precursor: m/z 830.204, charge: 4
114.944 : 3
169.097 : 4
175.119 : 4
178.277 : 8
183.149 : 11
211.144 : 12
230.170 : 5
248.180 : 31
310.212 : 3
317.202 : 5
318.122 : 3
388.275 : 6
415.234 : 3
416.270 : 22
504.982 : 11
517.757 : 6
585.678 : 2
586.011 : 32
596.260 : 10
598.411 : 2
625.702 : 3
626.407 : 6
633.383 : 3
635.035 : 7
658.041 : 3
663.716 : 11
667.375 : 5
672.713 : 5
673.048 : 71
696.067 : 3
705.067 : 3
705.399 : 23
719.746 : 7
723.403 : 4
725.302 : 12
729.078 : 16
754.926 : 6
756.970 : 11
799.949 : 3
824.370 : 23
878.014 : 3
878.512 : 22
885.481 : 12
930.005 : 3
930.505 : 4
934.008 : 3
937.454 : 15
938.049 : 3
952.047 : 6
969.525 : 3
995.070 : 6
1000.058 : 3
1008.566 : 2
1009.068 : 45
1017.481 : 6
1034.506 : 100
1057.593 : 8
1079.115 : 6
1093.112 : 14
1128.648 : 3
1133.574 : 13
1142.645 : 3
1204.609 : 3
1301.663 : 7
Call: (tmt)-Q(-nh3)AK(tmt)ALSK(tmt)DQDFNPAVPLVENFC(cam)R (likely)
Measured neutral mass: 3316.787 Da
Fragment ions:
- 1034.506: y8
- 673.048: b12^3+
- 1009.068: b12^2+
- 586.011: b10^3+
- 824.370: y6
- 705.399: b13^3+
- 878.512: b10^2+
- 729.078: b14^3+
- 937.454: y7
- 1093.112: b14^2+
- 1133.574: y9
- 725.302: y5
- 211.144: internal PL
- 756.970: b8^2+
- 504.982: b8^3+
- 183.149: internal PL-CO
- 596.260: y4
- 1057.593: b13^2+
- 1301.663: y11
- 635.035: b11^3+
- 1017.481: y8-NH3
- 952.047: b11^2+
- 517.757: y8^2+
- 230.170: cleaved tag
- 169.097: internal PA
- 175.119: y1
- 1204.609: y10
- 318.122: y2-NH3
- 310.212: internal VPL
- 969.525: y21^3+
- 1000.058: b12-H2O^2+
- 1142.645: b15^2+

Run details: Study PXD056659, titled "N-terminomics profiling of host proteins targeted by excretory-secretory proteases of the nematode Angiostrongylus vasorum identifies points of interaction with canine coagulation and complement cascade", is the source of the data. Species in the dataset: Canis lupus familiaris and Angiostrongylus vasorum. Recorded for this sample: material: serum; health: healthy; tmt channels: Angiostrongylus vasorum ESP-treated and PBS control, 5 dogs each; extract: post-polymer N-terminal peptides (TAILS). The protease here was trypsin. Run on Orbitrap Fusion Lumos, fragmented with HCD.